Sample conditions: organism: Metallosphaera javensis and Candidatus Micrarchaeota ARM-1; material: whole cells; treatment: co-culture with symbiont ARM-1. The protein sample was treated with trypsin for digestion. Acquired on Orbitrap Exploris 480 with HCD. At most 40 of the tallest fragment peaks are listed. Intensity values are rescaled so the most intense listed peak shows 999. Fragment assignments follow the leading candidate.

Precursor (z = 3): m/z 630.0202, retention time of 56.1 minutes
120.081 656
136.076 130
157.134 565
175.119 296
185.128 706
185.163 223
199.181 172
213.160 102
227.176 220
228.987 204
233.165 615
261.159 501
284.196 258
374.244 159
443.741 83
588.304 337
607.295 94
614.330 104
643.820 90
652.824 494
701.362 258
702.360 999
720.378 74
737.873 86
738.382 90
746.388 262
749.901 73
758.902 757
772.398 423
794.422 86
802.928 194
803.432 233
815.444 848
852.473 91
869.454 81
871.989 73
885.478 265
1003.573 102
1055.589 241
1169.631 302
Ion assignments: 175.119 [y1 +R]; 614.330 [y4 +YYL]; 701.362 [y5 +S]; 772.398 [y6 +A]; 885.478 [y7 +I]; 1055.589 [y9 +GL]; 1169.631 [y10 +N]; 746.388 [y14^2]; 802.928 [y15^2 +I]; 852.473 [y16^2 +V]; 185.128 [b2 +AL]; 284.196 [b3 +V]; 1003.573 [b11]; 737.873 [y14-17^2]; 794.422 [y15-17^2]; 815.444 [b9-18]; 157.134 [a2]; 185.163 [internal LV-28]; 199.181 [internal LI-28]; 213.160 [internal LV]; 227.176 [internal LI]; 136.076 [Imm-Y]; 738.382 [y14-17^2 M+1]; 803.432 [y15^2 M+1]
Best candidate: ALVIGAGHNGLIASYYLR (prob. 99%)
PTMs: none
Formula: C87H138N24O23
Theoretical neutral mass: 1887.0367 Da
Precursor error: +1.1 ppm
Bond coverage: 10 of 17
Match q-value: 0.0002
Neutral mass: 1887.039 Da
Order not fixed by the main ion series: A1-L2, G5-H8, G10-L11, Y15-L17